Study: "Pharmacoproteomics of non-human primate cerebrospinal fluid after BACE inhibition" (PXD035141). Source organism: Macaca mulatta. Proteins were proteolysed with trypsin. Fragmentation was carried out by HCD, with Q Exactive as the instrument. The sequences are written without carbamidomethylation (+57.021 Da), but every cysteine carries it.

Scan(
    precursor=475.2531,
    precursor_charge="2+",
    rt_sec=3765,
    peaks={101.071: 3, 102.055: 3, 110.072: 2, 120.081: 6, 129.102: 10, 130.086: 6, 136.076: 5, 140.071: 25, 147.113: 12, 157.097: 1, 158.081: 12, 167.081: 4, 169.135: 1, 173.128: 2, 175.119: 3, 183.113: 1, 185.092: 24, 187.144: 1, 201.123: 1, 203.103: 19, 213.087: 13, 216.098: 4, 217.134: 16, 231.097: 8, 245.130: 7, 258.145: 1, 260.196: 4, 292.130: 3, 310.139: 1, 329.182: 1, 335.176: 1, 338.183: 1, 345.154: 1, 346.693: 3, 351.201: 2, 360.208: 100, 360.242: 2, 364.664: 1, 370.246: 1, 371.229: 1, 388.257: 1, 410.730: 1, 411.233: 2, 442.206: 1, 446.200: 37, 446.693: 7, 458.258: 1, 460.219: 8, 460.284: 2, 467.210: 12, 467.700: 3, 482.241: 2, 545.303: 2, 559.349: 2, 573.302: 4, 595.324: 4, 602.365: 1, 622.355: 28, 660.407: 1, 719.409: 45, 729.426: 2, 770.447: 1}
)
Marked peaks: y1 (147.113), y2 (260.196), y3 (388.257), y5 (622.355), y6 (719.409), y6++ (360.208), y7++ (410.730), b2 (231.097), y1-H2O (129.102), y1-NH3 (130.086), y3-H2O (370.246), y3-NH3 (371.229), y4-NH3 (458.258), y6-H2O++ (351.201), b2-H2O (213.087), b3-H2O (310.139), a1 (102.055), a2 (203.103), internal SQ (216.098), internal PF-CO (217.134), internal PF (245.130), internal SQI (329.182), internal PFSQ (460.219), internal PFSQI (573.302), immonium Q (101.071), immonium F (120.081)
Peptide call: ETPFSQIK
Reliability: almost certain
PTMs: none | Calculated monoisotopic mass: 948.4916 Da | Precursor mass error: +0.0 ppm | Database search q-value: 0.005 | Stretches of unproven order: F4-S5